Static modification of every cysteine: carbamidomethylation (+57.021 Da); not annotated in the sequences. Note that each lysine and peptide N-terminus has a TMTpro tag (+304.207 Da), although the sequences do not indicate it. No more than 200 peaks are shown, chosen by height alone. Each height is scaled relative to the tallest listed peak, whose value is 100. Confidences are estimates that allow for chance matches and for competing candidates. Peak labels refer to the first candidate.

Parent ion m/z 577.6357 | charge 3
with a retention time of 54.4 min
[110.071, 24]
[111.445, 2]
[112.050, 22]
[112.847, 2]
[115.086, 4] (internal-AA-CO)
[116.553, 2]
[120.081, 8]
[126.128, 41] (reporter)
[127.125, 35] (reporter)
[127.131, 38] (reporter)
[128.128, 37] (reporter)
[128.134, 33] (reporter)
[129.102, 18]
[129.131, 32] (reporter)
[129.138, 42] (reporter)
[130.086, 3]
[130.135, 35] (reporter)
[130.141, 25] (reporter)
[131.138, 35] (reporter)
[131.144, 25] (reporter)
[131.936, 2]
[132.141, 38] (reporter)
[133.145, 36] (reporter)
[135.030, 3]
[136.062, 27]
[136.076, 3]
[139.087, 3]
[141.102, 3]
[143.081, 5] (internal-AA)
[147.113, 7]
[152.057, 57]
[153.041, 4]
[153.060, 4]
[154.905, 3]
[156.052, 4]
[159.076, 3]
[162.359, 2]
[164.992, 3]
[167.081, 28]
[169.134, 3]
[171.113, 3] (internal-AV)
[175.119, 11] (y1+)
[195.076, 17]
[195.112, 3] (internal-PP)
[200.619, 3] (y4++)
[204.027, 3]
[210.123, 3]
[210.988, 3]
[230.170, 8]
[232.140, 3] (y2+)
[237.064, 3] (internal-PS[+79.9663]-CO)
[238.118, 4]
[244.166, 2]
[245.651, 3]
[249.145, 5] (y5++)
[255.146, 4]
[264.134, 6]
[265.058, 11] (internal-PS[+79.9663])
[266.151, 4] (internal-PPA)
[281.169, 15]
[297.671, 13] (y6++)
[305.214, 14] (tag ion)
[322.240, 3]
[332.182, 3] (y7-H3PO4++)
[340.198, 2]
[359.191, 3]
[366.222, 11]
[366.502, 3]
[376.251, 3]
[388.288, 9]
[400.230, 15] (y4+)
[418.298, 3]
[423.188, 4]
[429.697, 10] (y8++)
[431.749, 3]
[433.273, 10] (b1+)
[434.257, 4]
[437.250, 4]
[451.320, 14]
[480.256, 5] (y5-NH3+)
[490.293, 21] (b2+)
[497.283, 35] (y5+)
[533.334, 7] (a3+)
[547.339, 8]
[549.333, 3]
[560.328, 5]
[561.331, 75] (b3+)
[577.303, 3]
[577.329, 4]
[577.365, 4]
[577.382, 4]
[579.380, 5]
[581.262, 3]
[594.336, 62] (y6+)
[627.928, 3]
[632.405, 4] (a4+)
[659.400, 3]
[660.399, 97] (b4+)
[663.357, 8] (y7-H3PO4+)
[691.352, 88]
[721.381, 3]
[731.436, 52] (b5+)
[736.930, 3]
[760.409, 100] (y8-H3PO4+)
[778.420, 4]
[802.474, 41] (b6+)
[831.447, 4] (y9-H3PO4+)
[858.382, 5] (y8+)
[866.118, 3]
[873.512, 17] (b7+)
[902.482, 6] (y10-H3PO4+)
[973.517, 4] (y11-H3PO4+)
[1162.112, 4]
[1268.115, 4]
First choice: QGAVAAAPS[+79.9663]PPPAGR (0.99)
Chemical formula: C66[13C]7H121N20[15N]2O24P; Calculated mass: 1729.8837 Da; Precursor error: +0.9 ppm; Matched intensity: 68%; Bond coverage: 12 of 14; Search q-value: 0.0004; Neutral mass: 1729.885 Da

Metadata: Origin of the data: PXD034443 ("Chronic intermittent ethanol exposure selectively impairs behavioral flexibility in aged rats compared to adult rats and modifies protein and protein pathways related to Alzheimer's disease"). This sample is of Rattus norvegicus origin. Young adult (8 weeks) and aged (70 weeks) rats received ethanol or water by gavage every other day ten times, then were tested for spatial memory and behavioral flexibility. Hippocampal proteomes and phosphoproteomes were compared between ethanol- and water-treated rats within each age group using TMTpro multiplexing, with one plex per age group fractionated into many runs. The sample: material: hippocampus; time: young adult (8 weeks old at start); extract: phosphopeptide enrichment; tmt mix: ethanol gavage and water gavage rats; fraction: 10. Digestion: trypsin. Spectra were acquired on Q Exactive HF.